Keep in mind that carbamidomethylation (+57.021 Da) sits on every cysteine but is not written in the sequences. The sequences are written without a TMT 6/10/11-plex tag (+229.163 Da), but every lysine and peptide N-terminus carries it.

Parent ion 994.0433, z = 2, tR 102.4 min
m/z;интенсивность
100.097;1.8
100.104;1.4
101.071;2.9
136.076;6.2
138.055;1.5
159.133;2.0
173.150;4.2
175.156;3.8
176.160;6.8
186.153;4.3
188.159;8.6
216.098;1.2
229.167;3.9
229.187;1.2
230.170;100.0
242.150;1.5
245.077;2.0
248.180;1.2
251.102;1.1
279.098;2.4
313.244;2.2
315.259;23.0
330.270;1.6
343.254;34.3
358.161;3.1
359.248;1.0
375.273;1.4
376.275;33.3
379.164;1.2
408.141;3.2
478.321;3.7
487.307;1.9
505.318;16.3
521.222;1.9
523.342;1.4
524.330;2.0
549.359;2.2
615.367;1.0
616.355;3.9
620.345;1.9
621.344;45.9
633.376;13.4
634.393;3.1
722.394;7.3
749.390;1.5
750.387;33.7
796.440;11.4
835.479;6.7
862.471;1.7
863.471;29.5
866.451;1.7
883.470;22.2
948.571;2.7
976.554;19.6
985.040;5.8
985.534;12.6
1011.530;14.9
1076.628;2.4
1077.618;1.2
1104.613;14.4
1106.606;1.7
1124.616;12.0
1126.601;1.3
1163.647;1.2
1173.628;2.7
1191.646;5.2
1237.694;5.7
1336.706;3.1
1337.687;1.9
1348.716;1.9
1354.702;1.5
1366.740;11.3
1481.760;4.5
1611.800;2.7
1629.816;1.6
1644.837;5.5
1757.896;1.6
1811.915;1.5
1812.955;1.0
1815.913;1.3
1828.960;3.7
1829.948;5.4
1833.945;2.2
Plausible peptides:
1) LYDELLQSYQEK (prob. 0.99)
Modified residues: only the fixed ones
Formula: C85[13C]8H145N17[15N]2O28
Monoisotopic mass: 1986.0716 Da
Intensity explained: 86%
Cleavages seen: 11 of 11
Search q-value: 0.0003
Protein: Clusterin (CLU, P25473)
Position in protein: 336-347
Measured neutral mass: 1986.072 Da
Stretches of unproven order: none
Annotation:
| m/z | ion |
|---|---|
| 230.17 | tag ion |
| 621.34 | b3 |
| 343.25 | b1 |
| 750.39 | b4 |
| 376.28 | y1 |
| 863.47 | b5 |
| 315.26 | a1 |
| 883.47 | y5 |
| 976.55 | b6 |
| 505.32 | y2 |
| 1011.53 | y6 |
| 1104.61 | b7 |
| 633.38 | y3 |
| 985.53 | parent-NH3^2 |
| 1124.62 | y7 |
| 796.44 | y4 |
| 1366.74 | y9 |
| 722.39 | a4 |
| 835.48 | a5 |
| 136.08 | imm(Y) |
| 985.04 | parent-H2O^2 |
| 1237.69 | y8 |
| 1644.84 | y11 |
| 1191.65 | b8 |
| 1481.76 | y10 |
| 616.36 | y3-NH3 |
| 478.32 | a2 |
| 408.14 | int(YDE) |
| 358.16 | int(DEL) |
| 1336.71 | b9-H2O |
| 101.07 | imm(Q) |
| 1611.80 | b11 |
| 1173.63 | b8-H2O |
| 279.10 | int(YD) |
| 245.08 | int(DE) |
| 487.31 | y2-H2O |
| 521.22 | int(YDEL) |
| 1337.69 | b9-NH3 |
| 1106.61 | y7-H2O |
| 866.45 | y5-NH3 |
| 242.15 | int(LQ) |
| 1354.70 | b9 |
| 379.16 | int(QSY) |
| 1163.65 | a8 |
| 216.10 | int(QS) |
| 251.10 | int(SY) |
| 359.25 | y1-NH3 |
| 615.37 | y3-H2O |

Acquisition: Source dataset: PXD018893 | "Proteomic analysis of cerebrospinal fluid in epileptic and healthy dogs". The material is from Canis lupus familiaris. Recorded for this sample: material: cerebrospinal fluid. Protease for the digest: trypsin. For these measurements the instrument was Q Exactive Plus.